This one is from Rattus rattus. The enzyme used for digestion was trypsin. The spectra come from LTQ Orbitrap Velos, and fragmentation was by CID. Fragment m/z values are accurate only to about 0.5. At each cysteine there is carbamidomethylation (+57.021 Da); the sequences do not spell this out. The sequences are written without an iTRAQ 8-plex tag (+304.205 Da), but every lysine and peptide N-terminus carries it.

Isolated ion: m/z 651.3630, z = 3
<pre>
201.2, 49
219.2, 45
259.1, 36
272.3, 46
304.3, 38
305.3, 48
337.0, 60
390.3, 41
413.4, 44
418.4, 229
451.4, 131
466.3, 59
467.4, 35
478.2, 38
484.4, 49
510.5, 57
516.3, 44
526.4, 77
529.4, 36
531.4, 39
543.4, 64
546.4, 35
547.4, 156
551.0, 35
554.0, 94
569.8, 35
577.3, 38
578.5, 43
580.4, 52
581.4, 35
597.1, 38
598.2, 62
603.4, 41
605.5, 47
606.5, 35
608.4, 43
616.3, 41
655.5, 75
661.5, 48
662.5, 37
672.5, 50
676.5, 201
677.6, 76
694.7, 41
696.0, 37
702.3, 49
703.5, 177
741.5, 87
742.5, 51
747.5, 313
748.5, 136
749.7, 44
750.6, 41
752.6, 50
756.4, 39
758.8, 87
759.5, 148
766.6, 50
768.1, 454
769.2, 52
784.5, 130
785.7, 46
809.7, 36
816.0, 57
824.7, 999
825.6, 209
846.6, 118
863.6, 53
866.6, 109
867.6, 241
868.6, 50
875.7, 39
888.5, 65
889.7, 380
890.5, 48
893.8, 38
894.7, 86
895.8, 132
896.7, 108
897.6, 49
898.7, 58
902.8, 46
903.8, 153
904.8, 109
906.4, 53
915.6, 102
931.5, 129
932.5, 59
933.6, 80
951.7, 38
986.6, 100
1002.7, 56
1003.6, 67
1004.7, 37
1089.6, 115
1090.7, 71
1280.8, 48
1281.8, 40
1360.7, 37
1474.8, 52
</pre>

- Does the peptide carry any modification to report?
  The answer is no.

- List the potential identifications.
  IEEAVSAFEELVRR - 99%

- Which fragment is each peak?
  - 390.3: a1
- 418.4: b1
- 510.5: y8²⁺
- 529.4: b2-H2O
- 543.4: y4
- 547.4: b2
- 554.0: y9²⁺
- 603.4: y10²⁺
- 672.5: y5
- 676.5: b3
- 677.6: b3 isotope
- 703.5: y12²⁺
- 747.5: b4
- 748.5: b4 isotope
- 768.1: y13²⁺
- 784.5: y6-NH3
- 785.7: y6-NH3 isotope
- 846.6: b5
- 889.7: b13²⁺
- 915.6: b6-H2O
- 931.5: y7-NH3
- 932.5: y7-NH3 isotope
- 933.6: b6
- 986.6: b7-H2O
- 1089.6: y9-NH3
- 1090.7: y9-NH3 isotope
- 1280.8: b9
- 1281.8: b9 isotope

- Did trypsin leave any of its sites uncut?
  Count: 1. Location: after R13.

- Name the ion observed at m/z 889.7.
  The annotation at m/z 889.7 is b13²⁺, which stands for the first 13 residues (IEEAVSAFEELVR), charge 2+.